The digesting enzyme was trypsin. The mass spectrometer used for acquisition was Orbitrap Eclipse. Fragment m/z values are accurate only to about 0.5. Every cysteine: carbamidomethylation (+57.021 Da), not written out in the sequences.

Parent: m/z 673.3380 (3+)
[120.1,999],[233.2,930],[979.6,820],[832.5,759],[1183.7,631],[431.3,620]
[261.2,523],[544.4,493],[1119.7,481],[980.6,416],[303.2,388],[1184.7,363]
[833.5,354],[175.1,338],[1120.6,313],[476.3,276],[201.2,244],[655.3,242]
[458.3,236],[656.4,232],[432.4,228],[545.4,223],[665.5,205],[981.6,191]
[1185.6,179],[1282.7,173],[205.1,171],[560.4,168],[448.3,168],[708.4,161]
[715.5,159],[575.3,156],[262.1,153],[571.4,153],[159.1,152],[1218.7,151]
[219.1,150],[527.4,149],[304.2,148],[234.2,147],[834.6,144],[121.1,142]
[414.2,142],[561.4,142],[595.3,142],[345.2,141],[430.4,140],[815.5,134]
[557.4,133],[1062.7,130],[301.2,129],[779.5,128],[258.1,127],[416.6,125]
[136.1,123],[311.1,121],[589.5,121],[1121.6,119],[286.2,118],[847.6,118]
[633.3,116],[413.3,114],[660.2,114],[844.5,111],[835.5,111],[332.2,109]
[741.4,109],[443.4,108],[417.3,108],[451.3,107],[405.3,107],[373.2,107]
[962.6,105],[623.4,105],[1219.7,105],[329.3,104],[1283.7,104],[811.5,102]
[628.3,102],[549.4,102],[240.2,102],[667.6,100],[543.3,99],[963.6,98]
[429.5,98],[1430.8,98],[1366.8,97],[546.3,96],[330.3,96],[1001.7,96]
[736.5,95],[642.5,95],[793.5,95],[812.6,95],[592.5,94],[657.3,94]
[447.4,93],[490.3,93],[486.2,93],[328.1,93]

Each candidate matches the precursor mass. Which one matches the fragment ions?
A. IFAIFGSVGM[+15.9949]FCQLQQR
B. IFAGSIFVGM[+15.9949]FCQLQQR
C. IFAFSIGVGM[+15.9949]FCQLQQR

(B)

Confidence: firm
Peak annotations: 120.1 (immonium F), 233.2 (a2), 979.6 (y7), 832.5 (y6), 1183.7 (y9), 431.3 (y3), 261.2 (b2), 544.4 (y4), 980.6 (y7 iso1), 303.2 (y2), 1184.7 (y9 iso1), 833.5 (y6 iso1), 175.1 (y1), 476.3 (b5), 458.3 (b5-H2O), 432.4 (y3 iso1), 545.4 (y4 iso1), 1282.7 (y10), 448.3 (a5), 715.5 (y11++), 571.4 (b6-H2O), 815.5 (y13++ or y6-NH3), 589.5 (b6), 286.2 (y2-NH3), 413.3 (y3-H2O), 332.2 (b3), 1283.7 (y10 iso1), 667.6 (parent-H2O+++), 736.5 (b7), 592.5 (y9++), 490.3 (y7++)